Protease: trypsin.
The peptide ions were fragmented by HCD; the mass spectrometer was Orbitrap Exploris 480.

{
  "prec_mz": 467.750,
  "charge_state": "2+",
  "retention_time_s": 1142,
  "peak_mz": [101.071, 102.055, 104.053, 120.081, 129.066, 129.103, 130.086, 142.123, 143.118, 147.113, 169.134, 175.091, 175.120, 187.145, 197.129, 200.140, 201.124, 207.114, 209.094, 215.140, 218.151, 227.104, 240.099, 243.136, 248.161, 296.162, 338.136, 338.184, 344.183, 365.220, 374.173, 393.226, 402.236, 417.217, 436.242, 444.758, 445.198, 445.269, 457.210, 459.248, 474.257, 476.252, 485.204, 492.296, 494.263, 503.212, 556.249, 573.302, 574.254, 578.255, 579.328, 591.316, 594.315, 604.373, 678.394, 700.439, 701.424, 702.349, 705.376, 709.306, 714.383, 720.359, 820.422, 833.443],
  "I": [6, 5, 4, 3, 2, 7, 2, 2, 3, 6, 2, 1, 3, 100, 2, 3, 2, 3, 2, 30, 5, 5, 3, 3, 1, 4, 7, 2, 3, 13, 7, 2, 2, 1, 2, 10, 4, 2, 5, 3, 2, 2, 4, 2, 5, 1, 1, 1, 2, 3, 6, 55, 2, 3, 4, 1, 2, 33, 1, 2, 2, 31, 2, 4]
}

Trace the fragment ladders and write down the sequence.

For the precursor at m/z 467.750 in charge state 2+, the neutral mass is 933.485 Da.

y ions read from the C-terminal end; the starting point is water plus a proton (19.018):
y1 147.113: +128.095 = K
y2 218.151: +71.038 = A
y3 365.220: +147.069 = F
y4 494.263: +129.043 = E
y5 591.316: +97.053 = P
y6 720.359: +129.043 = E
y7 833.443: +113.084 = L/I
The gap from the last y ion to the whole peptide (MH+) is 101.05, which corresponds to T

b ladder as read from the N-terminus, with a proton (1.007) as the base:
b2 215.140: +214.133 = possibly L/I + T (order not shown)
b3 344.183: +129.043 = E

The matched sequence, TLEPEFAK, has a theoretical mass of 933.481 Da. Caveat: nothing in these steps tells L from I.

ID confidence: very high
Fragment matches: 187.15 -> a2, 591.32 -> y5, 702.35 -> y6-H2O, 720.36 -> y6, 215.14 -> b2, 365.22 -> y3, 129.10 -> y1-H2O, 374.17 -> PEF internal, 147.11 -> y1, 218.15 -> y2, 227.10 -> EP internal, 102.06 -> imm E, 494.26 -> y4, 833.44 -> y7, 296.16 -> y5²⁺, 200.14 -> y2-H2O, 243.14 -> LE internal, 120.08 -> imm F, 344.18 -> b3, 130.09 -> y1-NH3, 197.13 -> b2-H2O, 201.12 -> y2-NH3, 209.09 -> EP-H2O internal, 476.25 -> y4-H2O, 573.30 -> y5-H2O, 503.21 -> EPEF internal